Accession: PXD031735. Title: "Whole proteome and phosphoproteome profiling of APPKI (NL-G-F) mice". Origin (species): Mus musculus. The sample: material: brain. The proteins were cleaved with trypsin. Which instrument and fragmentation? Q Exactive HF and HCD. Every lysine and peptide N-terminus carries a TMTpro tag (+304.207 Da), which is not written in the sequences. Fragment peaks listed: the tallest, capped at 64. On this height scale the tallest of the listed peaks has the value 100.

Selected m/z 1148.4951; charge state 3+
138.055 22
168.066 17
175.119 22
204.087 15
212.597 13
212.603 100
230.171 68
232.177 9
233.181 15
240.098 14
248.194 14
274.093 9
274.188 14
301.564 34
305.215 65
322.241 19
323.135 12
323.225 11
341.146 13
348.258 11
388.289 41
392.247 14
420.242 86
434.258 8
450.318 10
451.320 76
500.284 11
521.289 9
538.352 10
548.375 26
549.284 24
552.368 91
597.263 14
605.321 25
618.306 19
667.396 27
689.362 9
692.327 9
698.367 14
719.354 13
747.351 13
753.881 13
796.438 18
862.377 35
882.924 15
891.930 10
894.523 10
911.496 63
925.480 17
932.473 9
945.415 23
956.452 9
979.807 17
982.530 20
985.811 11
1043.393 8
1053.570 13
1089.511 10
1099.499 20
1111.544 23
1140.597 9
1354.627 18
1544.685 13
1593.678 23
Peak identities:
cleaved tag: 305.215
a1: 392.247
b1: 420.242
y1: 451.320
a2: 521.289
b2: 549.284
y2: 552.368
b3-H3PO4: 618.306
y3: 667.396
b4-H3PO4: 747.351
y4: 796.438
b5-H3PO4: 862.377
y5: 925.480
b6-H3PO4: 1043.393
y7: 1111.544
y10: 1354.627
Candidates:
1. DES[Phospho]EDT[Phospho]KEEEEGGEGEEEDTK, confident
PTMs: phosphorylation on S3 and phosphorylation on T6
Elemental formula: C115[13C]21H216N26[15N]6O66P2
Theoretical neutral mass: 3442.4531 Da
Bond coverage: 9 of 20
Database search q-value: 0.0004
Source protein: Neurofilament light polypeptide (Nefl, P08551)
Protein's organism: Mus musculus
Residues whose order the peaks leave open: S3-E11, G12-E14, G15-E16